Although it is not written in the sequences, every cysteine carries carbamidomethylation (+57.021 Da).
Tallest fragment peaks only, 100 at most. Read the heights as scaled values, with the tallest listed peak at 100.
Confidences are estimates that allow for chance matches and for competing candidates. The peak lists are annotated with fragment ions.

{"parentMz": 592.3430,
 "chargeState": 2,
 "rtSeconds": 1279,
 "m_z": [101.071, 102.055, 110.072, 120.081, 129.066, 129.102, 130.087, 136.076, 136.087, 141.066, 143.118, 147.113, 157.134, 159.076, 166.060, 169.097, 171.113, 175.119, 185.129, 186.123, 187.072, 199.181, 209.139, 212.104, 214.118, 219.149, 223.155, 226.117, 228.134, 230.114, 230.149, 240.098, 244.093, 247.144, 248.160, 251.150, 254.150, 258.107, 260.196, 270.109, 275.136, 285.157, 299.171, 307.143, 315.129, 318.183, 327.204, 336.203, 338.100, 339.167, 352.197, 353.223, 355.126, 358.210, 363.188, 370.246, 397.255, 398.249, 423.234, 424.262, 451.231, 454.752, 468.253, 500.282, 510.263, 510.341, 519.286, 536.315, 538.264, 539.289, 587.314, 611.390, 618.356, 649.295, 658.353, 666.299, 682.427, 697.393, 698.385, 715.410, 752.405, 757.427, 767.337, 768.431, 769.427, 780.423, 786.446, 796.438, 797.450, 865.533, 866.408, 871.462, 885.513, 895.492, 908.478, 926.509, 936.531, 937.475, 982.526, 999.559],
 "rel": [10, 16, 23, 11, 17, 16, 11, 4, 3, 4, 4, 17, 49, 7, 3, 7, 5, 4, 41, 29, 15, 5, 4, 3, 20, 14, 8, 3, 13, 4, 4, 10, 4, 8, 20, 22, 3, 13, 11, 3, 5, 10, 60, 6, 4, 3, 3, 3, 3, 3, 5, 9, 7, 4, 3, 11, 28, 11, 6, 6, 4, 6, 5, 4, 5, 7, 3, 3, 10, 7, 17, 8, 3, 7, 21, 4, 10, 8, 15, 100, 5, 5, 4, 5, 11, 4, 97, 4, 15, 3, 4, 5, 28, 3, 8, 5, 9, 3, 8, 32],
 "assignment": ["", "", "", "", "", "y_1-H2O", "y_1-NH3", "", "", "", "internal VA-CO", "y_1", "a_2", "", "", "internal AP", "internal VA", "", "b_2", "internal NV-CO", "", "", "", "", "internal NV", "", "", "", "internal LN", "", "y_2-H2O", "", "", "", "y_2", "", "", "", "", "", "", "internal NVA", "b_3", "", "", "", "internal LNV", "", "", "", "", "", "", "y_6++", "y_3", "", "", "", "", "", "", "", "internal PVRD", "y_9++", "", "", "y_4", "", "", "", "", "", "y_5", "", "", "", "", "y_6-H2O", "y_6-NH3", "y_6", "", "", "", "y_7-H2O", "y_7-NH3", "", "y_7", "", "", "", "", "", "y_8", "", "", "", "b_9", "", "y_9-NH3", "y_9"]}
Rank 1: ALNVAPVRDTK (prob. 0.99)
Molecular formula: C51H90N16O16
Monoisotopic mass: 1182.6721 Da
Cleavages seen: 9 of 10
Precursor neutral mass: 1182.671 Da
Another precursor seems to contribute: AGEQDATIHLK [z=2] - 129.066 (b_2), 258.107 (b_3), 260.196 (y_2), 397.255 (y_3), 510.341 (y_4), 611.390 (y_5), 682.427 (y_6), 797.450 (y_7)

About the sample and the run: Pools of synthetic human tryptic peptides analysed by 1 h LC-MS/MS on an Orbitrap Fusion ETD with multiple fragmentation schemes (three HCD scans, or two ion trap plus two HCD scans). Which fragmentation method? HCD. Sample: chemically synthesised peptides.